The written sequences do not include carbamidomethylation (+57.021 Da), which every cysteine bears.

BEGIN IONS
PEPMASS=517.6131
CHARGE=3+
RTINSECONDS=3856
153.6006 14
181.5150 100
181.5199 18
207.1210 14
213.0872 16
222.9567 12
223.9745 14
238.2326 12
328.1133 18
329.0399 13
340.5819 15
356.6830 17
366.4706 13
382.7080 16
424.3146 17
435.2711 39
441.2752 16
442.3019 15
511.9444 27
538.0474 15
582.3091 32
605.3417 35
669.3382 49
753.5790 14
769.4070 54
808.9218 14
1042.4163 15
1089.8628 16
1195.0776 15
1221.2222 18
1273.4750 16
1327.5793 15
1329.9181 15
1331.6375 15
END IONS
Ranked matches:
  KLVTPDDLSM(ox)FLR	90%
Mods: oxidation on M10
Theoretical neutral mass: 1549.8174 Da
Intensity explained: 35%
Cleavages seen: 5 of 12
From protein: Flagellar associated protein (CHLRE_02g077600v5, A0A2K3E0D7)
Location: 1631-1643
Protein's organism: Chlamydomonas reinhardtii
Measured neutral mass: 1549.817 Da
Residues the ladder does not order: K1-T4, P5-D7, F11-R13
Marked peaks:
internal PDD	328.1133
y6-H2O 2+	382.7080
y3	435.2711
b4	442.3019
y4	582.3091
y5-CH4SO	605.3417
y5	669.3382
b7	769.4070

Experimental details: Source species: Chlamydomonas reinhardtii. Experimental condition: strain: CC-4422 (dhc1b-3, mt+); genotype: dhc1b-3 temperature-sensitive dynein-2 heavy chain mutant; material: cilia; treatment: 34 °C for 10 hours, in situ DSSO cross-linking; medium: Tris-acetate-phosphate (TAP); extract: DSSO cross-linked peptides, size exclusion chromatography fraction; fraction: SEC C4. The proteins were cleaved with trypsin. Data were collected on Orbitrap Eclipse.